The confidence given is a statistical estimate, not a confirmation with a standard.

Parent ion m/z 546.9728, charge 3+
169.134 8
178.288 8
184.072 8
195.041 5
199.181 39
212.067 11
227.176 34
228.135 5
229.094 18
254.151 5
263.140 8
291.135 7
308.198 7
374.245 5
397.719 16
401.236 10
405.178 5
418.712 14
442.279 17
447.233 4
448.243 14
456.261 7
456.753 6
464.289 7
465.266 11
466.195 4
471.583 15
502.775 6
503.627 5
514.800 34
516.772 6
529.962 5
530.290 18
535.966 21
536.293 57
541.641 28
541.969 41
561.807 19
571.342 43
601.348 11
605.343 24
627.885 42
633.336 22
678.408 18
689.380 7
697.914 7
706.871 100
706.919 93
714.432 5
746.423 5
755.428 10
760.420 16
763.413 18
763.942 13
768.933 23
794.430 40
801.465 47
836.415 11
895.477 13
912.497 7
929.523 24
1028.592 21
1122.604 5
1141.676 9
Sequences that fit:
1) ILFE(me)NLTPLHANSR, probability 90%
Molecular formula: C74H119N21O21 | Monoisotopic mass: 1637.8889 Da | Intensity explained: 30% | Cleavages seen: 8 of 13 | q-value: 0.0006 | Species: Escherichia coli | Precursor neutral mass: 1637.897 Da | Residues whose order the peaks leave open: N5-L6, P8-H10, A11-N12, S13-R14
Matched peaks: a2 199.18 | b2 227.18 | b3 374.25 | y7(2+) 397.72 | int(FE(me)N) 405.18 | y4 447.23 | y8(2+) 448.24 | y12(3+) 471.58 | y10(2+) 561.81 | y11(2+) 633.34 | b12(2+) 689.38 | y12(2+) 706.87 | y13(2+) 763.41 | y7 794.43 | y8 895.48 | y10 1122.60

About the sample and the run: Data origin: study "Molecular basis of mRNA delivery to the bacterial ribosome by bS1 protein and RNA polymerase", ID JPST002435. Organism of origin: Escherichia coli. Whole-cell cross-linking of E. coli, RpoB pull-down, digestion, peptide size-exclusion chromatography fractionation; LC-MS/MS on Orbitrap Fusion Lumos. Experimental condition: fraction: peptide SEC fraction 10. Protease: trypsin. Run on Orbitrap Fusion Lumos, fragmented with HCD.